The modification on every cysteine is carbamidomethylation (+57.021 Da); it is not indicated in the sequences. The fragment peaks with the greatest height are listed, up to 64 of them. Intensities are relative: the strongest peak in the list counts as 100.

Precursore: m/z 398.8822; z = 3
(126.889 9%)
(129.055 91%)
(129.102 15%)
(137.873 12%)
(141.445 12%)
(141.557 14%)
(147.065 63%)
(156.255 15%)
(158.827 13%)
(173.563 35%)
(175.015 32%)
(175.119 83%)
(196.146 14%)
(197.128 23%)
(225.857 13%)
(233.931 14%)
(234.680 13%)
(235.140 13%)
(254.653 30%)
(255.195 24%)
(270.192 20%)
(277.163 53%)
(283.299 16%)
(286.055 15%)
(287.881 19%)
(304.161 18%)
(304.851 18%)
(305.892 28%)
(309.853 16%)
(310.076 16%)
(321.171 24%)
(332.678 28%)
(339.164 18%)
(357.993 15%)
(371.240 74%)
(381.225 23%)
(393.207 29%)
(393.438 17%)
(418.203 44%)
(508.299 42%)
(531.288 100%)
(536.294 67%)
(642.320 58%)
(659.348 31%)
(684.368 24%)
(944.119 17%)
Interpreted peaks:
175.119 → y1
304.161 → y2
418.203 → y3
531.288 → y4
659.348 → y5
270.192 → b2
536.294 → b4
332.678 → b5^2
642.320 → y5-NH3
321.171 → y5-H2O^2
381.225 → b3-H2O
371.240 → a3
508.299 → a4
393.207 → parent-NH3^3
Suggested sequence: RLEHQLNER
Probability correct: 99%
PTMs: none
Molecular formula: C49H83N19O16
Theoretical neutral mass: 1193.6265 Da
Precursor mass error: -1.5 ppm
Cleavages seen: 6 of 8
Residues whose order the peaks leave open: R1-L2, E3-H4

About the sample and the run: The digesting enzyme was trypsin. Data acquired on Orbitrap Fusion.